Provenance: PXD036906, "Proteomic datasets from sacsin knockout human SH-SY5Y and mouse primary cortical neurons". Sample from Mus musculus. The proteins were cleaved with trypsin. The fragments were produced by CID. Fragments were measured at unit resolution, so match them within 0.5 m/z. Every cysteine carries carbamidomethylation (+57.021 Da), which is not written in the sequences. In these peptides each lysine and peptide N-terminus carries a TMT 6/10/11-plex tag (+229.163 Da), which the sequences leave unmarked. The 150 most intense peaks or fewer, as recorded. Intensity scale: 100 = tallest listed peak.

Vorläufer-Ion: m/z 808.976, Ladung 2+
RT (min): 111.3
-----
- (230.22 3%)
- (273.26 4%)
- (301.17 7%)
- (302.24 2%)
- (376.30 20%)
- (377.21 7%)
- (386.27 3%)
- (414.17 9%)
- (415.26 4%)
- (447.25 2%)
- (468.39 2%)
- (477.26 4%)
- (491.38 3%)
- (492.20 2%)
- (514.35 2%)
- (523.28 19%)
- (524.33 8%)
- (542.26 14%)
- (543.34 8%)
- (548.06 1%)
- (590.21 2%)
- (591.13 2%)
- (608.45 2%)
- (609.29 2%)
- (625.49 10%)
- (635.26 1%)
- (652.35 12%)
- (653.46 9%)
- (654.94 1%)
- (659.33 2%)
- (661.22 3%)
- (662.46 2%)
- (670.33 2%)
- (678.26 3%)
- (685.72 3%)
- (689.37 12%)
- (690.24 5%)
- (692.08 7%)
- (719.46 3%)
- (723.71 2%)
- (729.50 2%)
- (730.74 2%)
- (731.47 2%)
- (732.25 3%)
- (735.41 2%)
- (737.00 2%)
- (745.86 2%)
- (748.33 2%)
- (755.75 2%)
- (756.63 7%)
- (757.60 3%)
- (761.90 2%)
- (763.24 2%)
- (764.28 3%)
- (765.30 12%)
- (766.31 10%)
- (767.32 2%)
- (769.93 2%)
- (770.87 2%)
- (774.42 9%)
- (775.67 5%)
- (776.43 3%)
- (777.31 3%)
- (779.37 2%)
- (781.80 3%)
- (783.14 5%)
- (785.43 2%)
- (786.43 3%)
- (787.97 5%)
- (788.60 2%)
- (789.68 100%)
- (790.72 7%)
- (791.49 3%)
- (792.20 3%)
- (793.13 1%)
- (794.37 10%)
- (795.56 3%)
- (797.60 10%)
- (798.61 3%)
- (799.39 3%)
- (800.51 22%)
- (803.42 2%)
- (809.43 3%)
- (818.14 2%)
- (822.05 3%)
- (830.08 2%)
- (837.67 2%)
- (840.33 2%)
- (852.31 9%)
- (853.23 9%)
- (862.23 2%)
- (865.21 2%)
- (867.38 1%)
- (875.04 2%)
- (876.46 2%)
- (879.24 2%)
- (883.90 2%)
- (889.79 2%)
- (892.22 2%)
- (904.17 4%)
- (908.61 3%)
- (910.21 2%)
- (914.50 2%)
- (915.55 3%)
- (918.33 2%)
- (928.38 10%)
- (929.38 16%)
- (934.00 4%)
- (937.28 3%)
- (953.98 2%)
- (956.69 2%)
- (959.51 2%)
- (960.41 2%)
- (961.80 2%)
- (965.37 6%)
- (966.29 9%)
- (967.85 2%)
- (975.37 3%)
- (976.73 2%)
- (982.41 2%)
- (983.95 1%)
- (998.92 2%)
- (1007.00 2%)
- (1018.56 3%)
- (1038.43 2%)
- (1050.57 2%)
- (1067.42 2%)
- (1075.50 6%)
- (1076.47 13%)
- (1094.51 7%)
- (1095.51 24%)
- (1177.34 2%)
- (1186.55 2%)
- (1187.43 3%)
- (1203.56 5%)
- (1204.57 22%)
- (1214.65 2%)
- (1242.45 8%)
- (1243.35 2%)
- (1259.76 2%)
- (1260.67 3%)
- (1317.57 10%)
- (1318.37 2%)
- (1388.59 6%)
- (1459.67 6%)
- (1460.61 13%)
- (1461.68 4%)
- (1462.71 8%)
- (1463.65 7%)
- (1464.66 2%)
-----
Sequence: AIQFYLEFK
Reliability: 0.99
PTMs: only the fixed ones
Formula: C74[13C]8H123N13[15N]2O18
Matched intensity: 22%
Backbone bonds with an ion: 8 of 8
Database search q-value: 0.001
Stretches of unproven order: none
Peak assignments:
y1: 376.30
y2: 523.28
b3: 542.26
b7-H2O: 1076.47
y3: 652.35
b4: 689.37
y4: 765.30
y5: 928.38
b5: 852.31
b2: 414.17
b1: 301.17
b7: 1094.51
y1 isotope: 377.21
y6: 1075.50
b4 isotope: 690.24
y7: 1203.56
a2: 386.27
a3: 514.35